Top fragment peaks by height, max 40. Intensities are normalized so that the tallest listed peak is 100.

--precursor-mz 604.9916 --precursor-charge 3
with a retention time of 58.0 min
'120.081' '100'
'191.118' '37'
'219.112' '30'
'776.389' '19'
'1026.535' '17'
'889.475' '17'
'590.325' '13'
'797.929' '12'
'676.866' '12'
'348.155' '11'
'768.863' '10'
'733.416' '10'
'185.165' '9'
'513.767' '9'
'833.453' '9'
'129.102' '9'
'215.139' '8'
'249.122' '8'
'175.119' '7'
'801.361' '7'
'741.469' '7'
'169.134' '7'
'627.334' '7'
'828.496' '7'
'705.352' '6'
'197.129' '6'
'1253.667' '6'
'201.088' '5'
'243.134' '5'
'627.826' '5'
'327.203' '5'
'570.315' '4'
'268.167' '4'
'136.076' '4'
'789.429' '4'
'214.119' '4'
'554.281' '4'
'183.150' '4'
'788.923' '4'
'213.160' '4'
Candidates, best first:
- FAEIVNLHLADGSE[+14.0157]RK (55%)
- FAEIVNLHLADGSER[+14.0157]K (35%)
Precursor neutral mass: 1811.953 Da
Identified fragments (first sequence): imm. F 120.081; y1-H2O 129.102; internal-IV-CO 185.165; a2 191.118; internal-AE 201.088; internal-IV 213.160; internal-VN 214.119; internal-EI-CO 215.139; b2 219.112; internal-EI 243.134; internal-IVN 327.203; b3 348.155; y9++ 513.767; y10++ 570.315; y5 590.325; y11++ 627.334; y12++ 676.866; y6 705.352; y13++ 733.416; y7 776.389; y14-H2O++ 788.923; y14-H2O++ iso1 789.429; y14++ 797.929; y15++ 833.453; y8 889.475; y9 1026.535; y11 1253.667

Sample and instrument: The peptides result from digestion with trypsin. Instrument | Q Exactive HF.